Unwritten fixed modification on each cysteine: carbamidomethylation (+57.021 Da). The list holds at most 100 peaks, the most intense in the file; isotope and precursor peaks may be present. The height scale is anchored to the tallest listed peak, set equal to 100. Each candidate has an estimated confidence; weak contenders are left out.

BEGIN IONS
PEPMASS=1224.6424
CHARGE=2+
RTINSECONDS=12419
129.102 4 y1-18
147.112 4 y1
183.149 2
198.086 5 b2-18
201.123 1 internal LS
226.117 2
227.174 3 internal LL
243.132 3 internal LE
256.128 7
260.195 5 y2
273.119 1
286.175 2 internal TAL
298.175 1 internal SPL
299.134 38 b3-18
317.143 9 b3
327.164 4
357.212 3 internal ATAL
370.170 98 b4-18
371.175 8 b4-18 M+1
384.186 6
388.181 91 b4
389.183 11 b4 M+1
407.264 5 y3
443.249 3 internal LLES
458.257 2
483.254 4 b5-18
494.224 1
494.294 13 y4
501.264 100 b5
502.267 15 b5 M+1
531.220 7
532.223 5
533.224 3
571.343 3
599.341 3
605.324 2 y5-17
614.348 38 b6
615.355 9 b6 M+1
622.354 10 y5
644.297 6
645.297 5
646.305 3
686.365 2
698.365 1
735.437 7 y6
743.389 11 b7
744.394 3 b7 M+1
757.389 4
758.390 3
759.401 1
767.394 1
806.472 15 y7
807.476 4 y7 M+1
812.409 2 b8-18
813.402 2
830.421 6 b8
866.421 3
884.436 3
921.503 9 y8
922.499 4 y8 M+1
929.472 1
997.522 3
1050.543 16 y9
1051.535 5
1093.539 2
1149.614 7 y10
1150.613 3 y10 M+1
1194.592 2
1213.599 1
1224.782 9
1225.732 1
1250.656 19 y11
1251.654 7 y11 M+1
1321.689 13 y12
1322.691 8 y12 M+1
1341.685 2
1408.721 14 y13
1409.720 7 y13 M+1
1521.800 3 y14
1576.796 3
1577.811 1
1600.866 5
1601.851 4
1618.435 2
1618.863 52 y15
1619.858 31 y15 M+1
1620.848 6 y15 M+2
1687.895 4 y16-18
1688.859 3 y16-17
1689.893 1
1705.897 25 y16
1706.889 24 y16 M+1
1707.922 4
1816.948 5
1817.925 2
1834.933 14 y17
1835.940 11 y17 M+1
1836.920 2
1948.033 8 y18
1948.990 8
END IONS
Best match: (carb)-TATALLESPLSATVEDALQSFLK
Confidence: secure, 99%
Molecular formula: C108H178N26O38
Matched intensity: 85%
From protein: Regulator of microtubule dynamics protein 3 (RMDN3, Q96TC7)
Organism: Homo sapiens

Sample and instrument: Origin (species): Homo sapiens. Sample details: run type: fraction series; strain: HEK293; material: cells; dose: 1 mg peptide; fraction: 01. Protease used: trypsin. Which fragmentation method? HCD.